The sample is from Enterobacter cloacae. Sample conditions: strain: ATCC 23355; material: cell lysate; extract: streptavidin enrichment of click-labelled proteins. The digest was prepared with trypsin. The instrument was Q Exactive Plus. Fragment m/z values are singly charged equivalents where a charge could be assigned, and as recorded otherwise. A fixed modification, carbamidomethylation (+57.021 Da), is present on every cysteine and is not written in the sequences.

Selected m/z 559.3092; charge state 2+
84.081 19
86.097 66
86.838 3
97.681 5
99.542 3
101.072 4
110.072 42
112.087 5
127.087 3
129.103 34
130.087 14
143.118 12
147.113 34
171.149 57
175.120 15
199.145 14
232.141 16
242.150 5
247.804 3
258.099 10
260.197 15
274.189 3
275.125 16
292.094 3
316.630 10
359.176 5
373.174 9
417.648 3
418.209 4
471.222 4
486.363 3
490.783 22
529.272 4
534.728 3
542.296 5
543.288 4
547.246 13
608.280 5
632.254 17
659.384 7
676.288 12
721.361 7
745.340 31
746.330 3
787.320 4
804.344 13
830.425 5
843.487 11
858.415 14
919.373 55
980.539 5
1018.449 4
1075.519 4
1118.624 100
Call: HHNQDIIIK - very likely, 95%
Chemical formula: C49H80N16O14; Calculated monoisotopic mass: 1116.6040 Da; Error: -0.1 ppm; Share of listed intensity explained: 48%; Protein's organism: Enterobacter cloacae; Order not shown by the fragments: N3-D5
Peaks accounted for:
mz,ion
147.11,y1
260.20,y2
486.36,y4
843.49,y7
980.54,y8
490.78,y8(2+)
275.13,b2
632.25,b5
316.63,b5(2+)
745.34,b6
373.17,b6(2+)
858.42,b7
129.10,y1-H2O
130.09,y1-NH3
830.43,a7
471.22,int NQDI
84.08,imm(K-NH3)
86.10,imm(L/I)
101.07,imm(Q)
110.07,imm(H)